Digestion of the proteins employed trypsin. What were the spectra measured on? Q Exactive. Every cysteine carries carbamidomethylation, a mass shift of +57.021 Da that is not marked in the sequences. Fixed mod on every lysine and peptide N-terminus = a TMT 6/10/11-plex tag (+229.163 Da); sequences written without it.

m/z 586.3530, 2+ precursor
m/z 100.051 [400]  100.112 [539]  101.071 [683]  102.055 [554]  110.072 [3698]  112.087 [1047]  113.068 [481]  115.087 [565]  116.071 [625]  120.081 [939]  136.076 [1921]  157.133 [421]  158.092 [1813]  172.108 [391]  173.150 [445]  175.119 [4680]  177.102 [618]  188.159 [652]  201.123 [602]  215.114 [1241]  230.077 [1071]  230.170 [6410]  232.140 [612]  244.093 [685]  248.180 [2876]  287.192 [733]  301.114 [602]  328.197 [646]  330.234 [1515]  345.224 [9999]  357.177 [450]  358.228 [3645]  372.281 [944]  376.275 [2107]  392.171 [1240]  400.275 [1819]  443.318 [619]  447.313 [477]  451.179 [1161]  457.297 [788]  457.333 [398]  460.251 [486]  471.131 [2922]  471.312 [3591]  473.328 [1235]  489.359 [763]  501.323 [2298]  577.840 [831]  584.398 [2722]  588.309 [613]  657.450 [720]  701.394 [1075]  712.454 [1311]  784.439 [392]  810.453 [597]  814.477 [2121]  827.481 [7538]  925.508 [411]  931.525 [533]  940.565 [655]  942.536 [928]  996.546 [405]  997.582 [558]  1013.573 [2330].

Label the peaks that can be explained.
* 175.119 = y1+
* 232.140 = y2+
* 345.224 = y3+
* 460.251 = y4+
* 588.309 = y5+
* 701.394 = y6+
* 814.477 = y7+
* 358.228 = b1+
* 471.312 = b2+
* 584.398 = b3+
* 712.454 = b4+
* 827.481 = b5+
* 940.565 = b6+
* 997.582 = b7+
* 158.092 = y1-NH3+
* 215.114 = y2-NH3+
* 328.197 = y3-NH3+
* 810.453 = b5-NH3+
* 330.234 = a1+
* 443.318 = a2+
* 577.840 = precursor-NH3++
* 244.093 = int(QD)
* 357.177 = int(LQD)
* 101.071 = Imm-Q
* 112.087 = Imm-R-NH3
* 230.170 = tag ion

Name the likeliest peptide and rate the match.
QLLQDLGR
Confidence: 0.99
Other candidates: -

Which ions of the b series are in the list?
b1, b2, b3, b4, b5, b6 and b7.

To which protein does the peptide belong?
RNA polymerase sigma factor SigA (sigA, P0A0I8), residues 225 to 232.

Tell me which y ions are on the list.
y1, y2, y3, y4, y5, y6 and y7.